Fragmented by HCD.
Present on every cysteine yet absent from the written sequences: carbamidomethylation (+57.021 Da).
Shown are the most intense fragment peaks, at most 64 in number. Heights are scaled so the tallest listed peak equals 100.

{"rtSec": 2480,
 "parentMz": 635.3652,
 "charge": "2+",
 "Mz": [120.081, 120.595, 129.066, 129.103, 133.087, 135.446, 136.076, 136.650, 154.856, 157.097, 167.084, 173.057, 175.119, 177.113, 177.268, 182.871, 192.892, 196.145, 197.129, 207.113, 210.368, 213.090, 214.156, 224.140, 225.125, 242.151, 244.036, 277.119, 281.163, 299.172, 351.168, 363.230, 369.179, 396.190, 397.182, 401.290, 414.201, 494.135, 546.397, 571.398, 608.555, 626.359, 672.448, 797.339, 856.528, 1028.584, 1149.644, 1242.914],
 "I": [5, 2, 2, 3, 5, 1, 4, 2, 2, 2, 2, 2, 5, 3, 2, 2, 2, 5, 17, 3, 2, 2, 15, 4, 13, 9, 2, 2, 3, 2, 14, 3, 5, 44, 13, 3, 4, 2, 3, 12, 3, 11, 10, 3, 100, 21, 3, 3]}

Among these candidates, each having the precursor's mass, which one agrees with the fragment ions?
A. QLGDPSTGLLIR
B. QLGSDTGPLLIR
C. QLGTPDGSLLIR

A
A count of matched b and y ions gives 9 for A, 5 for B and 5 for C.

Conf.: confident
Peak annotations: 173.06 internal GD; 175.12 y1+; 213.09 internal DP; 214.16 a2+; 224.14 b2-H2O+; 225.13 b2-NH3+; 242.15 b2+; 281.16 b3-H2O+; 299.17 b3+; 396.19 b4-H2O+; 401.29 y3+; 414.20 b4+; 571.40 y5+; 626.36 prec-H2O++; 672.45 y6+; 856.53 y8+; 1028.58 y10+